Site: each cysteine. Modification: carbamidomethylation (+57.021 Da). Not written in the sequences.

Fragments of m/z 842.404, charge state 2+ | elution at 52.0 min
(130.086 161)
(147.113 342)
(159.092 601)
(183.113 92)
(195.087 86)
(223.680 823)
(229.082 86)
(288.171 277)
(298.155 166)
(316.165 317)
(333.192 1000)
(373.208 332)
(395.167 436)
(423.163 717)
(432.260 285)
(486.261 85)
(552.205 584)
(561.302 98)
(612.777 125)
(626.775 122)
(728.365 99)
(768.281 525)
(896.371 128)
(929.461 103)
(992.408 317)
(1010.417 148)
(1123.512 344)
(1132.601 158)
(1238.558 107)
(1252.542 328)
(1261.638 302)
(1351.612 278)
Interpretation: (+42.01)-ADGHETDKNIEVWK
Match probability: 0.99
Share of listed intensity explained: 74%
Backbone bonds with an ion: 10 of 13
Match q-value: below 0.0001
From protein: Eukaryotic peptide chain release factor subunit 1-1 (KK1_016177, A0A151T3R0)
Residues: 2-15
Organism: Cajanus cajan
Measured neutral mass: 1682.793 Da
Order taken from the database: A1-D2, G3-H4, T6-D7
Peak labels:
(130.086 161) (y1-NH3)
(147.113 342) (y1)
(159.092 601) (imm. W)
(183.113 92) (n/a)
(195.087 86) (GH internal)
(223.680 823) (n/a)
(229.082 86) (b2)
(288.171 277) (n/a)
(298.155 166) (n/a)
(316.165 317) (y2-NH3)
(333.192 1000) (y2)
(373.208 332) (n/a)
(395.167 436) (a4)
(423.163 717) (b4)
(432.260 285) (y3)
(486.261 85) (n/a)
(552.205 584) (b5)
(561.302 98) (y4)
(612.777 125) (n/a)
(626.775 122) (b11++)
(728.365 99) (y12++)
(768.281 525) (b7)
(896.371 128) (b8)
(929.461 103) (n/a)
(992.408 317) (b9-H2O)
(1010.417 148) (b9)
(1123.512 344) (n/a)
(1132.601 158) (y9)
(1238.558 107) (n/a)
(1252.542 328) (b11)
(1261.638 302) (y10)
(1351.612 278) (b12)

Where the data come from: The sample derives from Cajanus cajan. Sample details: material: leaf. The protease used was trypsin. MS/MS acquired on Q Exactive HF.